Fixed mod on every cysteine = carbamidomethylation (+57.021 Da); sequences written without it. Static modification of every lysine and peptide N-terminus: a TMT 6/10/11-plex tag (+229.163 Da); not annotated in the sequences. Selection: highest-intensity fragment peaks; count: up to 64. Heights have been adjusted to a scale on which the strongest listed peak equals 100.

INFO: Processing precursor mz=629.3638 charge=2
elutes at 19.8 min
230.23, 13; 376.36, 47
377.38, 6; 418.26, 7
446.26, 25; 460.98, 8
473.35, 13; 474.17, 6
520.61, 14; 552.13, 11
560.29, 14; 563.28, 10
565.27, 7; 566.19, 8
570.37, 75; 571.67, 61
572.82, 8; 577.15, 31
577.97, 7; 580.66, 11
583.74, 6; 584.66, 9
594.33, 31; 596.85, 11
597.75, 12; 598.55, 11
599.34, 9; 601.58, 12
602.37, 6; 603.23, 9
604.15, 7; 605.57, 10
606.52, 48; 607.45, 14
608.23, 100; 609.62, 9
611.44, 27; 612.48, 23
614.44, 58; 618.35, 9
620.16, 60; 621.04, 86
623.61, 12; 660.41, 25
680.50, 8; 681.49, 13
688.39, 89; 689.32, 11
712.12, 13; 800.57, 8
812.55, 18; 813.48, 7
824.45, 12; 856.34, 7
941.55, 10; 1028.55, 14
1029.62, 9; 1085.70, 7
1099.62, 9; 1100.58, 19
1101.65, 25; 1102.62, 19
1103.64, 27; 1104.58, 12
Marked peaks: y1 +K (376.36); y2 +P (473.35); y3 +P (570.37); y5 +NQ (812.55); y6 +E (941.55); b2 +SE (446.26); b3 +N (560.29); b4 +Q (688.39); y4-H2O (680.50); a2 (418.26); a4 (660.41); precursor-H2O++ (620.16); y1 isotope (377.38); b4 isotope (689.32); y5 isotope (813.48)
Interpretation: SENQPPK
Confidence in the match: 99%
Alternative assignments: none found
PTMs: only the fixed ones
Calculated monoisotopic mass: 1256.7130 Da
Error: +0.0 ppm
Backbone bonds with an ion: 6 of 6
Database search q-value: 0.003
Source protein: B-cell CLL/lymphoma 9-like protein (BCL9L, Q86UU0)
Position in protein: 1345-1351
Protein's organism: Homo sapiens
Observed mass: 1256.713 Da
Order not fixed by the main ion series: none

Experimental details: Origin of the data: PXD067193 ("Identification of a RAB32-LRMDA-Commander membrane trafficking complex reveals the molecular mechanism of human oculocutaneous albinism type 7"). The sample comes from Homo sapiens. Sample details: material: GFP-trap pulldown from cultured cells; treatment: GFP-trap pull-down; method: TMT 10plex, high-pH fractionated, SPS-MS3, Proteome Discoverer result file. Proteolytic enzyme: trypsin. Ion dissociation was performed by CID. Fragment masses are of low resolution, good to about 0.5 m/z.